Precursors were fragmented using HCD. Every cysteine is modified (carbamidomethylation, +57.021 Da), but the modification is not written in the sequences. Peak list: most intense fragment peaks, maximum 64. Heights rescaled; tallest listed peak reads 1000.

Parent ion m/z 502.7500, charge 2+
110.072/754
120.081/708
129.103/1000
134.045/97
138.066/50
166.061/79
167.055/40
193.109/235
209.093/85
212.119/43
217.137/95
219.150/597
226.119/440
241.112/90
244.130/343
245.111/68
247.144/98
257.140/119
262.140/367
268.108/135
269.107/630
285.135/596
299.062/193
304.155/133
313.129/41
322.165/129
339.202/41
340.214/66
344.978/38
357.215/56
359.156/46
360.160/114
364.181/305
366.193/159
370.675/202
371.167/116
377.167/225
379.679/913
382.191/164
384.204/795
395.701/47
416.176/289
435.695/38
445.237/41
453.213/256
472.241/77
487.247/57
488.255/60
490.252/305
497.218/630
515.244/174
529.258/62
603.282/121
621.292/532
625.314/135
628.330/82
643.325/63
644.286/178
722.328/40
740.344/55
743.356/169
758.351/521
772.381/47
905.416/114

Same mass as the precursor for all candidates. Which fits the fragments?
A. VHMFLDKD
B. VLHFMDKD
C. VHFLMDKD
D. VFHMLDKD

D
Matched ions (b and y): 9 for A, 7 for B, 9 for C and 14 for D.

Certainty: 99%
Fragment matches: y1 at 134.045, y2 at 262.140, y3 at 377.167, y4 at 490.252, y5 at 621.292, y6 at 758.351, y6(2+) at 379.679, y7 at 905.416, y7(2+) at 453.213, b2 at 247.144, b3 at 384.204, b4 at 515.244, b5 at 628.330, b6 at 743.356, y2-H2O at 244.130, y2-NH3 at 245.111, y3-H2O at 359.156, y4-H2O at 472.241, y5-H2O at 603.282, y6-H2O at 740.344, y6-H2O(2+) at 370.675, y6-NH3(2+) at 371.167, b3-H2O at 366.193, a2 at 219.150, a4 at 487.247, int(HM-CO) at 241.112, int(FH-CO) at 257.140, int(HM) at 269.107, int(FH) at 285.135, int(LDK) at 357.215, int(MLD) at 360.160, int(HML) at 382.191, int(FHM) at 416.176, int(MLDK) at 488.255, int(HMLD) at 497.218, int(FHML) at 529.258, imm H at 110.072, imm F at 120.081